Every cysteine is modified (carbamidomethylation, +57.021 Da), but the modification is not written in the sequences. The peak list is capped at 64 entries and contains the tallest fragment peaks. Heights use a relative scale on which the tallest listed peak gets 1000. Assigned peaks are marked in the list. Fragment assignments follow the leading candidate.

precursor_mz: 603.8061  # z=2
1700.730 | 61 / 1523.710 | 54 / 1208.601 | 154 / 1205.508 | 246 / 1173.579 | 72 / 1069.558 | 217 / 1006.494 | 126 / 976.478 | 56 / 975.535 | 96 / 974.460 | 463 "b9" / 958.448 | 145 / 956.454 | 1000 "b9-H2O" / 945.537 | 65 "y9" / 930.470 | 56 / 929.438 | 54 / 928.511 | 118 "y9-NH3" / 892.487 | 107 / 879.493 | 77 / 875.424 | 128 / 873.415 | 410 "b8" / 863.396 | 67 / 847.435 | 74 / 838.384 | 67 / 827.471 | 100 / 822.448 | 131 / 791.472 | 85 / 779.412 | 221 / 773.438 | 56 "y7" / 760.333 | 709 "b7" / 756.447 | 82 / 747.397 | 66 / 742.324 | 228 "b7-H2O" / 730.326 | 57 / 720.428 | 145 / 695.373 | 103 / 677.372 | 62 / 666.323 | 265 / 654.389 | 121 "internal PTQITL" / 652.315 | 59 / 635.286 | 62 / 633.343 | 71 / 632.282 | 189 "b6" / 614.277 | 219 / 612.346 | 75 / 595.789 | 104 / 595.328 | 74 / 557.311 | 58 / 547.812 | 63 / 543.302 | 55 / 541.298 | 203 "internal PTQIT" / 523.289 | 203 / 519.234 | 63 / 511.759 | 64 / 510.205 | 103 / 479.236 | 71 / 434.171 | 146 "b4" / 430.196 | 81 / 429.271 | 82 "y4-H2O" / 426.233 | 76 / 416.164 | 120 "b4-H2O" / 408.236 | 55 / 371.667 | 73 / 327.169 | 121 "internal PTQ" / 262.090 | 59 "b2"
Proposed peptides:
- TCTAPTQITLT [0.99]
Modifications: only the fixed ones | Calculated monoisotopic mass: 1205.5962 Da | Precursor mass error: +1.2 ppm | Bond coverage: 6 of 10 | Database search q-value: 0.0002 | Precursor neutral mass: 1205.598 Da | Specificity: one end was not made by the enzyme | Stretches of unproven order: T1-C2, T3-A4, P5-T6, L10-T11

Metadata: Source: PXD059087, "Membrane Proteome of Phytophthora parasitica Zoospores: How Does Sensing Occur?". Organism: Phytophthora nicotianae. Conditions of this sample: material: zoospore flagella membrane fraction; time: zoospore stage; medium: V8 liquid medium, then 2% water agar for 7 days, zoospores released in water; extract: membrane-enriched (Mem-PER), SDS-PAGE gel band in-gel tryptic digest. Protease for the digest: trypsin. The data come from timsTOF Pro.